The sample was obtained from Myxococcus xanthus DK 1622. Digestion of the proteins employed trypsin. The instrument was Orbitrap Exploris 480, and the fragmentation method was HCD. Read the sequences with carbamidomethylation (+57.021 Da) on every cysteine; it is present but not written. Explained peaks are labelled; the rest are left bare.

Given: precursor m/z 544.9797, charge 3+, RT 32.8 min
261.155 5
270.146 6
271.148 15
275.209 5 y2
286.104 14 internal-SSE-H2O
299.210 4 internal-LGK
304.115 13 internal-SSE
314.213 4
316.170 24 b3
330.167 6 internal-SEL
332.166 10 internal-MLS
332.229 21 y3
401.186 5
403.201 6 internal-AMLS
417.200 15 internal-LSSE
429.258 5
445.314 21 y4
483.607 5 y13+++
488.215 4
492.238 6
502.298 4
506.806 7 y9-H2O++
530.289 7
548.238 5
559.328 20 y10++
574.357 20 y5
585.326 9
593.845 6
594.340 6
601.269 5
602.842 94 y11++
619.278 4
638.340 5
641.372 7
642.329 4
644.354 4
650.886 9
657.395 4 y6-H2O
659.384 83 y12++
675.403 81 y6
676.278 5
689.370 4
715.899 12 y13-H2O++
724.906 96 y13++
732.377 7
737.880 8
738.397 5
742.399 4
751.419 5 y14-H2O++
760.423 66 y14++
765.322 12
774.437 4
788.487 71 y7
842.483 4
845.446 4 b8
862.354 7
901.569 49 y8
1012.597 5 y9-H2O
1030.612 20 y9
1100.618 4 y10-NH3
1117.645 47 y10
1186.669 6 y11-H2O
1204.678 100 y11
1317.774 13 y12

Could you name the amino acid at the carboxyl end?
K, lysine.

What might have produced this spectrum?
{"LAMLSSELLTELGKK": "confident, 99%"}